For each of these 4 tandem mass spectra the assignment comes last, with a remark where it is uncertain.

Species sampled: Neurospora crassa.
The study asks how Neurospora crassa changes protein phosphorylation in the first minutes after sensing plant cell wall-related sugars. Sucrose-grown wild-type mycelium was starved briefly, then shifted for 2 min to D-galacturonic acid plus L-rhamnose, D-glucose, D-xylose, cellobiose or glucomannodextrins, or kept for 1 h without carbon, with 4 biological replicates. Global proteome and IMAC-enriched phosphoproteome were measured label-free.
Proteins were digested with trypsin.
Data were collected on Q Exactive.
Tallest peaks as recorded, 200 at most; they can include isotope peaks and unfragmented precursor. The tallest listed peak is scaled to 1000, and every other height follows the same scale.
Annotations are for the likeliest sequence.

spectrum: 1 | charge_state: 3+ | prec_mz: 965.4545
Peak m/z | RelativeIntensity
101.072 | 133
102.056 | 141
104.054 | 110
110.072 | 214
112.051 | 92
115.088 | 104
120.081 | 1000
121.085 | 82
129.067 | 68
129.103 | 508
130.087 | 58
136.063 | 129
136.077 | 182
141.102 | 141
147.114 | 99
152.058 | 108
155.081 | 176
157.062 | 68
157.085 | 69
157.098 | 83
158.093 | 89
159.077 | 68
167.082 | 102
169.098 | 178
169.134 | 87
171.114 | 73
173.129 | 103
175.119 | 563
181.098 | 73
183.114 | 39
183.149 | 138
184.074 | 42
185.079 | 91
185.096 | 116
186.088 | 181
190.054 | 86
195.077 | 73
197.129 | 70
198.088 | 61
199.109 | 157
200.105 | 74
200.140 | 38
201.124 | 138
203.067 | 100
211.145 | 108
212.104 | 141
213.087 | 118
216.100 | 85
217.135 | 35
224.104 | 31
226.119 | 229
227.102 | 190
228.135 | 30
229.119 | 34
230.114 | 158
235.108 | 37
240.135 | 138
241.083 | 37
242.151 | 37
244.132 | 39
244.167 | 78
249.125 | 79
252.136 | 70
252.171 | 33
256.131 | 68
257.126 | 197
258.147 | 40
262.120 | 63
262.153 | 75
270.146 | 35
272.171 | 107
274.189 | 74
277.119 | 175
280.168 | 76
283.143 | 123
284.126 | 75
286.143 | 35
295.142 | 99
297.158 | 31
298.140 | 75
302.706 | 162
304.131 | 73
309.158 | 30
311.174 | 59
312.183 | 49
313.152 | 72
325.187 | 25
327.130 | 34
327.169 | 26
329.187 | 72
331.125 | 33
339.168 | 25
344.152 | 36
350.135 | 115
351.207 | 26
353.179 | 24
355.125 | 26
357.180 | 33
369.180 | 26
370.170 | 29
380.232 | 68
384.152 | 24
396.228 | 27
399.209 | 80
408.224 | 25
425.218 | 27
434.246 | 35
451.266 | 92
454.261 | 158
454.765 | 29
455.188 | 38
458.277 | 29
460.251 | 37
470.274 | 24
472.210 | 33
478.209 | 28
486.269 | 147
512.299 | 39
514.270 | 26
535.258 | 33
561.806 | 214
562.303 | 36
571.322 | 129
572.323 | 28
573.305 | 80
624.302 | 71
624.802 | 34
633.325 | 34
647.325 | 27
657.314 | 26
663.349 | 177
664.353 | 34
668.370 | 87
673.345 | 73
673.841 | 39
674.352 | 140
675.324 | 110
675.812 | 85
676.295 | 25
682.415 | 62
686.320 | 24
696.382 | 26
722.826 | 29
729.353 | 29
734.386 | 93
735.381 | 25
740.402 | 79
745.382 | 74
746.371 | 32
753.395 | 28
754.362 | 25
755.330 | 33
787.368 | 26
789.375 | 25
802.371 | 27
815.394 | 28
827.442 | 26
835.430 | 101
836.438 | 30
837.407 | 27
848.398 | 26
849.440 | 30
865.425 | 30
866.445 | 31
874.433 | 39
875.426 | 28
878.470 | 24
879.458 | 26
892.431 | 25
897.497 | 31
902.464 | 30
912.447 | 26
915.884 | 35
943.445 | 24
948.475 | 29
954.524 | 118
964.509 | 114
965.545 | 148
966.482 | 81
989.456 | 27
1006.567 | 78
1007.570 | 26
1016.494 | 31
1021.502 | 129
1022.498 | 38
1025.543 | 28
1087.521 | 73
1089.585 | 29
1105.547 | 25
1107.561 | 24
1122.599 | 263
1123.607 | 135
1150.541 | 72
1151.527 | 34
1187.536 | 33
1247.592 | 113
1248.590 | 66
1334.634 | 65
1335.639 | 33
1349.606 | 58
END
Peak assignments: imm E at 102.056, imm F at 120.081, imm F iso1 at 121.085, imm Y at 136.077, a(2) at 158.093, y(1) at 175.119, b(2) at 186.088, internal SGA-H2O at 198.088, internal SGA at 216.100, internal GAP at 226.119, internal ISG-H2O at 240.135, internal PGP at 252.136, b(3) at 257.126, internal ISG at 258.147, internal TAP at 270.146, internal GAPG at 283.143, internal PEG at 284.126, internal SGAP at 313.152, b(4)-NH3 at 353.179, y(3)-NH3 at 434.246, y(3) at 451.266, a(6) at 486.269, b(6) at 514.270, y(11)++ at 624.302, y(11)++ iso1 at 624.802, y(5) at 663.349, y(5) iso1 at 664.353, y(6) at 734.386, y(14)-NH3++ at 789.375, y(7) at 835.430, y(7) iso1 at 836.438, y(9) at 1021.502, y(9) iso1 at 1022.498, y(10) at 1150.541, y(11) at 1247.592, y(11) iso1 at 1248.590, y(12) at 1334.634, y(12) iso1 at 1335.639
Candidate: NAAISGAPGPLS[Phospho]PSFLSPEGETAPDIYR (0.45); NAAISGAPGPLSPSFLS[Phospho]PEGETAPDIYR (0.15); NAAIS[Phospho]GAPGPLSPSFLSPEGETAPDIYR (0.15); NAAISGAPGPLSPS[Phospho]FLSPEGETAPDIYR (0.10)
Localization is not certain.
Neutral mass: 2893.342 Da

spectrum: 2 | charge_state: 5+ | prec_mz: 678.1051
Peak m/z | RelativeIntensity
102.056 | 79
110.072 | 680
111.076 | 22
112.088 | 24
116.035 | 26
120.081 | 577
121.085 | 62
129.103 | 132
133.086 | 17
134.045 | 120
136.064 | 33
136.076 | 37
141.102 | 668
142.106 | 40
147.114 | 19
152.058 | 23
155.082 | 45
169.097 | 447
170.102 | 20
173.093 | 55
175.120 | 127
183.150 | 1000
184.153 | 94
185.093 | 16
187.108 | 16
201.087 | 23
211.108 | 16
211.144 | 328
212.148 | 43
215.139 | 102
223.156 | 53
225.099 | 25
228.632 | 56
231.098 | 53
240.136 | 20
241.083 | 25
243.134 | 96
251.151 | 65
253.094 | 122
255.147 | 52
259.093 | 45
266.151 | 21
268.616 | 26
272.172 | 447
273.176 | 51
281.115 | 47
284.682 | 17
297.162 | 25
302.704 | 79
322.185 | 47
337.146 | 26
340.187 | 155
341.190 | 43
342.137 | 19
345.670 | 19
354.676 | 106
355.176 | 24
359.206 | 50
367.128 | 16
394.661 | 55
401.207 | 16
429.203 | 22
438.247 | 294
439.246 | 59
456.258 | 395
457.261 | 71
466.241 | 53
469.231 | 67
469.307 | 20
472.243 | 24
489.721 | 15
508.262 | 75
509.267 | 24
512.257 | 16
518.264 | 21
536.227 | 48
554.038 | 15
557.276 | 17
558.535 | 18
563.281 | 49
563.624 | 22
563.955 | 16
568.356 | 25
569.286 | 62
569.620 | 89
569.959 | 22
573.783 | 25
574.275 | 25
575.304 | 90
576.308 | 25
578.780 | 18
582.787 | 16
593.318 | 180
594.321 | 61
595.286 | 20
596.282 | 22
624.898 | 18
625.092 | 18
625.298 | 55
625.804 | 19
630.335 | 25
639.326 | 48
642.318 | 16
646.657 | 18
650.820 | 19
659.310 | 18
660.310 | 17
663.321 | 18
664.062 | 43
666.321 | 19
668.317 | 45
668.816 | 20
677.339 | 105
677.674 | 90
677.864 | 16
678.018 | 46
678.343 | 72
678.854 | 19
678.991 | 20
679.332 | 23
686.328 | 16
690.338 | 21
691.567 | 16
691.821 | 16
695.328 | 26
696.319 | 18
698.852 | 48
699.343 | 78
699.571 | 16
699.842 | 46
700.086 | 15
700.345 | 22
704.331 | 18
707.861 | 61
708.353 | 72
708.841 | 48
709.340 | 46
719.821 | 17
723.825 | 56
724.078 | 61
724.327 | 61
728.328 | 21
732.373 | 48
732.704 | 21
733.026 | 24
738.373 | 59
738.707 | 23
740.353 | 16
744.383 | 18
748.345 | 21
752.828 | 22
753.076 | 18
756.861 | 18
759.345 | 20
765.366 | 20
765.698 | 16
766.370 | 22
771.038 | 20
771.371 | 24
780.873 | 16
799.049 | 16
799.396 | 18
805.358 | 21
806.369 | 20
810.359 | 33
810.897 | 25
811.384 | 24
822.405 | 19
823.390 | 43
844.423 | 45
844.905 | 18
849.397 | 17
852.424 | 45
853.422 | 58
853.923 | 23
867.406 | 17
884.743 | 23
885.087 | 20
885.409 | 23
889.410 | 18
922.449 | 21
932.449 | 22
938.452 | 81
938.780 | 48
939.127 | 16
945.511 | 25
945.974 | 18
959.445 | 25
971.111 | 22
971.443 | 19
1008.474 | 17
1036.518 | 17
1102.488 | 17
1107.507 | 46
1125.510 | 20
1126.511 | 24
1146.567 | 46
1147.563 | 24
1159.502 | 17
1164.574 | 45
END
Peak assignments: imm E at 102.056, imm H at 110.072, imm H iso1 at 111.076, imm R-NH3 at 112.088, a(2) at 141.102, a(2) iso1 at 142.106, internal PG at 155.082, b(2) at 169.097, b(2) iso1 at 170.102, y(1) at 175.120, internal PI-CO at 183.150, internal PI-CO iso1 at 184.153, internal PS at 185.093, internal PI at 211.144, internal PI iso1 at 212.148, internal IE-CO at 215.139, internal HI-CO at 223.156, internal DH-CO at 225.099, y(4)++ at 228.632, internal EE-CO at 231.098, internal EE-H2O at 241.083, internal IE at 243.134, internal HI at 251.151, internal DH at 253.094, y(2)-NH3 at 255.147, internal EE at 259.093, b(3) at 266.151, y(2) at 272.172, y(2) iso1 at 273.176, y(5)++ at 297.162, internal PIE at 340.187, internal PIE iso1 at 341.190, y(6)-H2O++ at 345.670, y(6)++ at 354.676, y(6)++ iso1 at 355.176, y(3) at 359.206, internal PGHH at 429.203, y(4)-H2O at 438.247, internal PGRQ at 439.246, y(4) at 456.258, y(4) iso1 at 457.261, internal PIEE at 469.231, y(12)+++ at 472.243, y(9)++ at 518.264, y(15)+++ at 569.286, y(15)+++ iso1 at 569.620, y(15)+++ iso2 at 569.959, y(10)-H2O++ at 573.783, y(10)-NH3++ at 574.275, y(5)-H2O at 575.304, y(5)-H2O iso1 at 576.308, y(10)++ at 582.787, y(5) at 593.318, y(5) iso1 at 594.321, y(11)-H2O++ at 630.335, y(11)++ at 639.326, y(6)-H2O at 690.338, y(12)-H2O++ at 698.852, y(12)-NH3++ at 699.343, y(12)-NH3++ iso1 at 699.842, y(12)-NH3++ iso2 at 700.345, y(12)++ at 707.861, y(6) at 708.353, b(14)-H3PO4++ at 708.841, b(14)-H3PO4++ iso1 at 709.340, y(20)+++ at 771.038, y(20)+++ iso1 at 771.371, y(7)-H2O at 805.358, y(15)-H2O++ at 844.423, y(15)-NH3++ at 844.905, y(15)++ at 853.422, y(15)++ iso1 at 853.923, y(8) at 922.449, y(19)++ at 1107.507, y(10)-H2O at 1146.567, y(10)-H2O iso1 at 1147.563, y(10) at 1164.574
Candidate: PAPIEEGSNT[Phospho]PGRQS[Phospho]PGHHIELVDDHPSPR (0.60); PAPIEEGS[Phospho]NTPGRQS[Phospho]PGHHIELVDDHPSPR (0.20); PAPIEEGS[Phospho]NT[Phospho]PGRQSPGHHIELVDDHPSPR (0.15)
Localization is not certain.
Neutral mass: 3385.489 Da

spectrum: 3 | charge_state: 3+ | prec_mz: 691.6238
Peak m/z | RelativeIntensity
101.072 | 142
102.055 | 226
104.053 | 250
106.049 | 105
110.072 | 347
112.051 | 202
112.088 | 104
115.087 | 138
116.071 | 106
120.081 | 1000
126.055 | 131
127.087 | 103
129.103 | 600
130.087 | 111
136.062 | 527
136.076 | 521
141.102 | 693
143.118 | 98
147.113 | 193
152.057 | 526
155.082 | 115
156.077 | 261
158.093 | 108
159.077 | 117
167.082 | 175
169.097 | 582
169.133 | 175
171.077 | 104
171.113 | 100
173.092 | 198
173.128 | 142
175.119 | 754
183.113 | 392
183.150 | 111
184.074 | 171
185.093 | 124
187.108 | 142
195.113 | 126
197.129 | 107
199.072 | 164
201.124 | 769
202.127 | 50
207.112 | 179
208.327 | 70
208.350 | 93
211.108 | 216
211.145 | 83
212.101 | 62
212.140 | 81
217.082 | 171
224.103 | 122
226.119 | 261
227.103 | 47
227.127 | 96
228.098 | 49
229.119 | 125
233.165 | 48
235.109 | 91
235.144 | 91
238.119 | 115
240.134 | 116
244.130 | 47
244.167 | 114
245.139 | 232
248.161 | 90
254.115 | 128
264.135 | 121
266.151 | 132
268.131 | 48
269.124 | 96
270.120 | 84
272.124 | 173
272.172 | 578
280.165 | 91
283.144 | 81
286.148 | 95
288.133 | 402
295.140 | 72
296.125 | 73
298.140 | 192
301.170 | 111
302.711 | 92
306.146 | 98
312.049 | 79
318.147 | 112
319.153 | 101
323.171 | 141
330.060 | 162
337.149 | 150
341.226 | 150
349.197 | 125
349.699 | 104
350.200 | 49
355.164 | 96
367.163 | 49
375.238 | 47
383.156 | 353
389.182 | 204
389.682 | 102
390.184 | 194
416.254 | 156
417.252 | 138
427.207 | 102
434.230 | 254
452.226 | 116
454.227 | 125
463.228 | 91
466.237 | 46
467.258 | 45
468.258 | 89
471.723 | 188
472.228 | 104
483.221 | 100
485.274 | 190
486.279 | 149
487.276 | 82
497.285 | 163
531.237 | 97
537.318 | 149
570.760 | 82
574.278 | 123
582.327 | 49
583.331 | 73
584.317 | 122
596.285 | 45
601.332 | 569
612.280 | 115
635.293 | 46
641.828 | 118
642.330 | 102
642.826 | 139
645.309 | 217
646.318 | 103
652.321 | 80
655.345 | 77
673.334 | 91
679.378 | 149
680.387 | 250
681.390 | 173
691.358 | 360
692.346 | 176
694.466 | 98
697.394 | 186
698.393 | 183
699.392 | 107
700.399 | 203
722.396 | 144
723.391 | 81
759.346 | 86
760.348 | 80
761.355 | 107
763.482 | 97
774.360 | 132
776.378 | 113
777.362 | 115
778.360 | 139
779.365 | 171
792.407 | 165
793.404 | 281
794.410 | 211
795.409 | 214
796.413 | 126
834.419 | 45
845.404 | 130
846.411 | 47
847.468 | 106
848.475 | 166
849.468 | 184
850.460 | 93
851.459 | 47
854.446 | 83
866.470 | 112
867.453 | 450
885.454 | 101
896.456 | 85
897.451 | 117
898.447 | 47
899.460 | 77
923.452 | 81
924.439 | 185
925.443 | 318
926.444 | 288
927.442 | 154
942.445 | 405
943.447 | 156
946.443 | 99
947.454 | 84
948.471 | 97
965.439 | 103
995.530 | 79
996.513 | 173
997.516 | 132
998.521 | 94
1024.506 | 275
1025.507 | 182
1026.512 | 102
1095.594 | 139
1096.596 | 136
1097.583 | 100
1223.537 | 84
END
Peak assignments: a(1) at 102.055, imm H at 110.072, imm R-NH3 at 112.088, imm F at 120.081, imm Y at 136.076, y(1)-NH3 at 158.093, y(1) at 175.119, a(2) at 201.124, a(2) iso1 at 202.127, b(2)-H2O at 211.108, b(2) at 229.119, b(3)-H2O at 268.131, internal VGD at 272.124, internal EPA at 298.140, b(4)-H2O at 383.156, y(3) at 427.207, y(8)++ at 471.723, y(8)++ iso1 at 472.228, y(10)-H2O++ at 570.760, y(4) at 574.278, y(5) at 645.309, y(5) iso1 at 646.318, y(6) at 774.360, y(7) at 845.404, y(7) iso1 at 846.411, y(8)-H2O at 924.439, y(8) at 942.445, y(8) iso1 at 943.447
Candidate: EVGDVY[Phospho]ATSEPAEAFHDR (0.40); EVGDVYATS[Phospho]EPAEAFHDR (0.25); EVGDVYAT[Phospho]SEPAEAFHDR (0.25)
Localization is not certain.
Neutral mass: 2071.850 Da

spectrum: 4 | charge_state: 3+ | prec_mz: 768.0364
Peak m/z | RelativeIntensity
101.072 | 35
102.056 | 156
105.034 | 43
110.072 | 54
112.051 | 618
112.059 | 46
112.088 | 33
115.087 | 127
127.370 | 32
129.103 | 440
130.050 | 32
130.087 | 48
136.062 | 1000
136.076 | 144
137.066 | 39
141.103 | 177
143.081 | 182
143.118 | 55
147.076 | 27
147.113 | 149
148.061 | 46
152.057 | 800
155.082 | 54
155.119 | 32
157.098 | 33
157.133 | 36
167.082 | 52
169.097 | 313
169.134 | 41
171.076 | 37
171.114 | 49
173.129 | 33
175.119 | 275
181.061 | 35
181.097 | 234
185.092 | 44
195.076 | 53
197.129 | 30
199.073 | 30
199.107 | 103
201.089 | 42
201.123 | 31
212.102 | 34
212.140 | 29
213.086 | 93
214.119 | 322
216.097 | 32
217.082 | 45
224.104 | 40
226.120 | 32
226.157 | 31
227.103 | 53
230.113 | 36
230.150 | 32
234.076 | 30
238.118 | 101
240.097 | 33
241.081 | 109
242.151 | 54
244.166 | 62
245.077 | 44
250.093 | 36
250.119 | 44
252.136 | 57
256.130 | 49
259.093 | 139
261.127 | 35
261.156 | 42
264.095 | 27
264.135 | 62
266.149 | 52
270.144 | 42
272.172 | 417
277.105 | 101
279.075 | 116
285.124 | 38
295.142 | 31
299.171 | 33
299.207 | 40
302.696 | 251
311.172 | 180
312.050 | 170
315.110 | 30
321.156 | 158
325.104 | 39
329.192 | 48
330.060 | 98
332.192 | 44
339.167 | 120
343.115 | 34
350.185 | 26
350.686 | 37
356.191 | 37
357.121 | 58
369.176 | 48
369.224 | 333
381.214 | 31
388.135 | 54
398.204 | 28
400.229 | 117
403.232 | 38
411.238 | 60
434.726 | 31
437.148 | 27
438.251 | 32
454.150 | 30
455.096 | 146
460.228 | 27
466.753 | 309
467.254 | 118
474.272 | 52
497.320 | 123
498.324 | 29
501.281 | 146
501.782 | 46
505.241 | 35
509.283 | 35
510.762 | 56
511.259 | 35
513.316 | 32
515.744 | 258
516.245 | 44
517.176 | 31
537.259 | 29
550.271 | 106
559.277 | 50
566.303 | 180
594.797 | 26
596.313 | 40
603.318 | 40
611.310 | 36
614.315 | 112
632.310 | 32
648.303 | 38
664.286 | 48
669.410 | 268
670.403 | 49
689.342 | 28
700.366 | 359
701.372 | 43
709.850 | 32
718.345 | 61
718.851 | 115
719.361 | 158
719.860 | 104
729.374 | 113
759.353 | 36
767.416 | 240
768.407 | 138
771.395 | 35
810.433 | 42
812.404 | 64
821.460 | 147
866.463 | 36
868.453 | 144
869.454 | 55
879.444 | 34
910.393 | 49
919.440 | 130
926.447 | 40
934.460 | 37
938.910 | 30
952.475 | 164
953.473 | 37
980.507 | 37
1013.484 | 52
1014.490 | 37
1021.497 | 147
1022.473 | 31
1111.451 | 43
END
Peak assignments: imm E at 102.056, y(1)-H2O at 129.103, y(1)-NH3 at 130.087, y(1) at 147.113, y(3) at 261.156, b(3)-H2O at 311.172, y(4) at 332.192, y(8)++ at 350.686, b(7)++ at 356.191, y(5) at 403.232, y(10)++ at 434.726, y(6) at 474.272, b(5)-H2O at 509.283, b(6)-H2O at 596.313, y(7) at 603.318, b(6) at 614.315, y(8) at 700.366, y(8) iso1 at 701.372, y(9) at 771.395, b(8) at 810.433, y(10) at 868.453, y(10) iso1 at 869.454, b(9)-H2O at 879.444, y(11)-NH3 at 952.475, y(11)-NH3 iso1 at 953.473, b(10)-H3PO4 at 980.507, b(21)++ at 1021.497
Candidate: KAETPSPVST[Phospho]PASTPAPEAAAGGK (0.40); KAETPSPVSTPAST[Phospho]PAPEAAAGGK (0.20); KAETPSPVSTPAS[Phospho]TPAPEAAAGGK (0.15); KAETPSPVS[Phospho]TPASTPAPEAAAGGK (0.15)
Localization is not certain.
Neutral mass: 2301.087 Da